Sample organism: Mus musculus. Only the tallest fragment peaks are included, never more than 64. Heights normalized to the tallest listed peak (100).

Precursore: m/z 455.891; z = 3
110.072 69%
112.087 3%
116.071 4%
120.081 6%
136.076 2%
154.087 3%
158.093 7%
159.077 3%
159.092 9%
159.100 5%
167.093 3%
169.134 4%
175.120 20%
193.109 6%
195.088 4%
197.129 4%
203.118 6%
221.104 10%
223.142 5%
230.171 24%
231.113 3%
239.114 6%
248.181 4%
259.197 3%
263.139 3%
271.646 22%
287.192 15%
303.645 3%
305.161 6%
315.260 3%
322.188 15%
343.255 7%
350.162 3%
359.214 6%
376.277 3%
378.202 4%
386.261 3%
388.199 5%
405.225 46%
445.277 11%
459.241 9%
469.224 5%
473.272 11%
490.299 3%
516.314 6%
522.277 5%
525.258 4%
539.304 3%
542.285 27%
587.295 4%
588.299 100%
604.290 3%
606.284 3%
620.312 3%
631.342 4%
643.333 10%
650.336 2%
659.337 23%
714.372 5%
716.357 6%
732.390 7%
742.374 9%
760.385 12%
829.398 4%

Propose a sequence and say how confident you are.
1. [TMT6plex]-GWN[Deamidated]ATHM[Oxidation]FR: very strong

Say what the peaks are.
imm H 110.072
imm R-NH3 112.087
imm F 120.081
y1-NH3 158.093
imm W 159.092
y1 175.120
int(TH-H2O) 221.104
cleaved tag 230.171
int(TH) 239.114
a1 259.197
y4-CH4SO++ 271.646
b1 287.192
y4++ 303.645
y2-NH3 305.161
y2 322.188
y3-CH4SO 405.225
a2 445.277
y3 469.224
b2 473.272
y4-CH4SO 542.285
b3 588.299
y4 606.284
a4 631.342
y5-CH4SO 643.333
b4 659.337
y6-CH4SO 714.372
a5 732.390
b5-H2O 742.374
b5 760.385
y7-CH4SO 829.398